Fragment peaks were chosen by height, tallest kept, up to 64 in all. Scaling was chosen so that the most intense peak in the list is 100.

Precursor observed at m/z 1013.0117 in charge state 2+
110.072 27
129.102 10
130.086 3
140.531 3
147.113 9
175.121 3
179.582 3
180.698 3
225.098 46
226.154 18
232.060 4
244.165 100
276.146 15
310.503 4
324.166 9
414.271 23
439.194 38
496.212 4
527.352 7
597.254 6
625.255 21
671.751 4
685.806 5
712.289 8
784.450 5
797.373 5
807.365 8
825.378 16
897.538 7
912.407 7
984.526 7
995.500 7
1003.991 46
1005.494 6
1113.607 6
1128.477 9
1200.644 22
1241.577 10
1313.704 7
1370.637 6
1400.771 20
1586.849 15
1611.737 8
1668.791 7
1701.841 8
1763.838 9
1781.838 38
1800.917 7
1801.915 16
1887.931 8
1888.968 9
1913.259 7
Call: HSVDGESLSSELQ[Deamidated]QLGLPK, high, 85% / HSVDGESLSSELQQ[Deamidated]LGLPK, very low, 10%
The doubt is over which residue is modified.
Mods: deamidation on Q13 | Elemental formula: C86H141N23O33 | Mass error: +1.3 ppm | Intensity explained: 84% | Taxon: Homo sapiens | Residues whose order the peaks leave open: S10-E11
Explained peaks (best match):
110.072 27 H immonium
129.102 10 y(1)-H2O
130.086 3 y(1)-NH3
140.531 3 unknown
147.113 9 y(1)
175.121 3 unknown
179.582 3 unknown
180.698 3 unknown
225.098 46 b(2)
226.154 18 y(2)-H2O
232.060 4 unknown
244.165 100 y(2)
276.146 15 unknown
310.503 4 unknown
324.166 9 b(3)
414.271 23 y(4)
439.194 38 b(4)
496.212 4 b(5)
527.352 7 y(5)
597.254 6 unknown
625.255 21 b(6)
671.751 4 unknown
685.806 5 b(13)++
712.289 8 b(7)
784.450 5 y(7)
797.373 5 b(15)-H2O++
807.365 8 b(8)-H2O
825.378 16 b(8)
897.538 7 y(8)
912.407 7 b(9)
984.526 7 unknown
995.500 7 unknown
1003.991 46 p-H2O++
1005.494 6 unknown
1113.607 6 y(10)
1128.477 9 b(11)
1200.644 22 y(11)
1241.577 10 b(12)
1313.704 7 unknown
1370.637 6 unknown
1400.771 20 y(13)
1586.849 15 y(15)
1611.737 8 b(15)
1668.791 7 b(16)
1701.841 8 y(16)
1763.838 9 b(17)-H2O
1781.838 38 b(17)
1800.917 7 y(17)
1801.915 16 unknown
1887.931 8 y(18)
1888.968 9 unknown
1913.259 7 unknown

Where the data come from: This sample is of Homo sapiens origin. Proteins were digested with trypsin. Dissociation method: HCD.